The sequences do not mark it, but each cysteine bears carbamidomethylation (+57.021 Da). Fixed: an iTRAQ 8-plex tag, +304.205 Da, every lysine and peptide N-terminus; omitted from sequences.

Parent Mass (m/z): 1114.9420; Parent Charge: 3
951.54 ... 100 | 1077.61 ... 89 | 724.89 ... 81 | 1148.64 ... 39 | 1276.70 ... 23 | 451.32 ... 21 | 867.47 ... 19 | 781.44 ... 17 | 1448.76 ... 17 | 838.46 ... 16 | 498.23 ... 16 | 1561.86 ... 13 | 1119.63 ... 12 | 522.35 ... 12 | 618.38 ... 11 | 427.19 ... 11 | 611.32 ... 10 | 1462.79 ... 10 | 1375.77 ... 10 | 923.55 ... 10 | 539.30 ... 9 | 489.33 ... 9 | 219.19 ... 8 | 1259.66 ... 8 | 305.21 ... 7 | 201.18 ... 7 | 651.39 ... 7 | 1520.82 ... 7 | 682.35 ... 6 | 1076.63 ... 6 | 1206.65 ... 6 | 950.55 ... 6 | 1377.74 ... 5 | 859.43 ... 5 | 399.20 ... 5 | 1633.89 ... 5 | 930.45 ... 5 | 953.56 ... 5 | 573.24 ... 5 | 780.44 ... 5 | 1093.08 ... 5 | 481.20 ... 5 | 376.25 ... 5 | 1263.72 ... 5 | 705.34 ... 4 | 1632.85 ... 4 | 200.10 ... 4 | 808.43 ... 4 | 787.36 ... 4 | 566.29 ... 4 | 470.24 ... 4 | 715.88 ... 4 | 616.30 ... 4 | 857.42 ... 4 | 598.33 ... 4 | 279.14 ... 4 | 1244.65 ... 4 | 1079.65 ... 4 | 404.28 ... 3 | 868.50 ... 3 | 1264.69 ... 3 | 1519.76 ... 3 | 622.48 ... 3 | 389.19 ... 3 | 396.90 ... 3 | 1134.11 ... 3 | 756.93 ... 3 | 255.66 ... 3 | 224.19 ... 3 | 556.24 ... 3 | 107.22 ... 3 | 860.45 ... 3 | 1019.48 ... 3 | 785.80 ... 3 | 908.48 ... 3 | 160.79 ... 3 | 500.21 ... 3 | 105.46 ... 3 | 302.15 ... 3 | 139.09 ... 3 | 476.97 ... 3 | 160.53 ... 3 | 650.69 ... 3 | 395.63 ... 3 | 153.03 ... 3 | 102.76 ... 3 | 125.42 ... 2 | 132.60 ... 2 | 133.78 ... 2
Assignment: ALEYGLPASGNAIATFSVQAPISEEAK, firm, 99%
PTMs: only the fixed ones
Monoisotopic mass: 3341.7968 Da
Precursor error: +2.2 ppm
Intensity explained: 62%
Cleavages seen: 21 of 26
From protein: Heat shock protein Hsp70 (HSP70F, B7GE61)
Location: 499-525
Protein's organism: Phaeodactylum tricornutum
Order not fixed by the main ion series: P7-A8, G10-N11, A14-F16, P21-I22
Fragment annotation:
b6+ 951.54
y7+ 1077.61
y8+ 1148.64
y9+ 1276.70
y1+ 451.32
y5+ 867.47
b4+ 781.44
b12+ 1448.76
b5+ 838.46
internal-PASGNA 498.23
b13+ 1561.86
b8+ 1119.63
y2+ 522.35
b3+ 618.38
internal-PASGN 427.19
y11+ 1462.79
y10+ 1375.77
a6+ 923.55
y7++ 539.30
b2+ 489.33
y9-NH3+ 1259.66
whole tag 305.21
y3+ 651.39
b9+ 1206.65
b11+ 1377.74
y4+ 780.44
b1+ 376.25
internal-QA 200.10
y22-NH3++ 1244.65

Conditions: The material is from Phaeodactylum tricornutum. Sample details: material: cells. The protein sample was treated with trypsin for digestion. The data come from LTQ Orbitrap Velos.